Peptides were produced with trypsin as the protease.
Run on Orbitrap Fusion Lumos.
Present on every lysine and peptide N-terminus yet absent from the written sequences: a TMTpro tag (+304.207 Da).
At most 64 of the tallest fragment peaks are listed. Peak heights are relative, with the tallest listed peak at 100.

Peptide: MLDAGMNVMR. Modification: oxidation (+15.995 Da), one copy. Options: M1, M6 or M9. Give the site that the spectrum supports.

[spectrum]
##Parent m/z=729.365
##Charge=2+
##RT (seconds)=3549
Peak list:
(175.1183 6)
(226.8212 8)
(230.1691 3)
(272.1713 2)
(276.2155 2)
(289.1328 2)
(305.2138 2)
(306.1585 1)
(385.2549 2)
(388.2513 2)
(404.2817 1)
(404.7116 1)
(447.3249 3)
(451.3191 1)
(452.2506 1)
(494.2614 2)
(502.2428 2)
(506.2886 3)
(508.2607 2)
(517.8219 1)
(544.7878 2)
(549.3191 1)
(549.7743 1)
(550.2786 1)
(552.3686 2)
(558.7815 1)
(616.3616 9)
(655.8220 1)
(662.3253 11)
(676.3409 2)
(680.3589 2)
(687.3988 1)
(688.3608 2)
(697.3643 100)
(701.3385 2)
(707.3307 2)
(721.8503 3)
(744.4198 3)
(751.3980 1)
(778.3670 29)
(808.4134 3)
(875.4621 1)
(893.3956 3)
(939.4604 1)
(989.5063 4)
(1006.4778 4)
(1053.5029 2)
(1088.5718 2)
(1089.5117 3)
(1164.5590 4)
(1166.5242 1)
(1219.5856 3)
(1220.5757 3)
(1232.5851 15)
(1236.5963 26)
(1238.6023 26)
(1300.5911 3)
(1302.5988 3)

The modified site is M1, giving M(+15.99)LDAGMNVMR. Checked against y7 at 778.3670, y8 at 893.3956 and y9 at 1006.4778: M1 fits, no fit for M6. The site that agrees with y7 at 778.3670, y8 at 893.3956 and y9 at 1006.4778 is M1 and not M9.

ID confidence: almost certain
Marked peaks:
175.1183	y1
289.1328	y2-NH3
305.2138	intact tag
306.1585	y2
452.2506	b1
502.2428	y4-NH3
616.3616	b3-CH4SO
680.3589	b3
687.3988	b4-CH4SO
697.3643	precursor-CH4SO^2
707.3307	y6
744.4198	b5-CH4SO
751.3980	b4
778.3670	y7
808.4134	b5
875.4621	b6-CH4SO
893.3956	y8
939.4604	b6
989.5063	b7-CH4SO
1006.4778	y9
1053.5029	b7
1088.5718	b8-CH4SO